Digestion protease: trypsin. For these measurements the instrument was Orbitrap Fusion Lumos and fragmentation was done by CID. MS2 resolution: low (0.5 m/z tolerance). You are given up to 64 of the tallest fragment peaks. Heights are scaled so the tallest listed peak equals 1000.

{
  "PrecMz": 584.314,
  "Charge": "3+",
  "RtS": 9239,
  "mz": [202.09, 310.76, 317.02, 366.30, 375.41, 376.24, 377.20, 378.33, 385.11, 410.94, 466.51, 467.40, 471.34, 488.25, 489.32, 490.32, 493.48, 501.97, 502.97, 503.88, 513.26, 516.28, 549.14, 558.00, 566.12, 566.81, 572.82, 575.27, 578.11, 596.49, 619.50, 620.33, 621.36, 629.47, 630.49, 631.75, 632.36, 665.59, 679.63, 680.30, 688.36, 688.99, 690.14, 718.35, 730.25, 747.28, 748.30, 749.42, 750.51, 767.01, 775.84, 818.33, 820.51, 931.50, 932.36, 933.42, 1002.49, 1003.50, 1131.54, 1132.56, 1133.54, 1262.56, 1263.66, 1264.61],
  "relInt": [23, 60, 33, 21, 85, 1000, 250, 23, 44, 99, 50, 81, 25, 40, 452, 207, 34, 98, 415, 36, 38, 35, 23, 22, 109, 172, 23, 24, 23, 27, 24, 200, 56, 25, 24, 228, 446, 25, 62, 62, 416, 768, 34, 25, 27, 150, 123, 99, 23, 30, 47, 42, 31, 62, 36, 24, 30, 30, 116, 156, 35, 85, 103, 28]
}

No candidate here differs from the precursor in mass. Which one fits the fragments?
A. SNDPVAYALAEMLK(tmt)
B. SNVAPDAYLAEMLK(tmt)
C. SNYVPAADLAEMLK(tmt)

The answer is A. For the b and y ions, the match counts are 23 for A, 19 for B and 18 for C.

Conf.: confident
Fragment ions:
- b2+, 202.09
- y3++, 310.76
- b3+, 317.02
- y4++, 375.41
- y1+, 376.24
- y1+ M+1, 377.20
- y5++, 410.94
- y6++, 467.40
- y2-H2O+, 471.34
- y2+, 489.32
- b10++, 501.97
- y7++, 502.97
- b5+, 513.26
- b11++ or b6-H2O+, 566.12
- y3+, 620.33
- y3+ M+1, 621.36
- b12++, 631.75
- b13++, 688.36
- b7-NH3+, 730.25
- b7+, 747.28
- y4+, 749.42
- y4+ M+1, 750.51
- b8+, 818.33
- y5+, 820.51
- b9+, 931.50
- b9+ M+1, 932.36
- b10+, 1002.49
- b11+, 1131.54
- b12+, 1262.56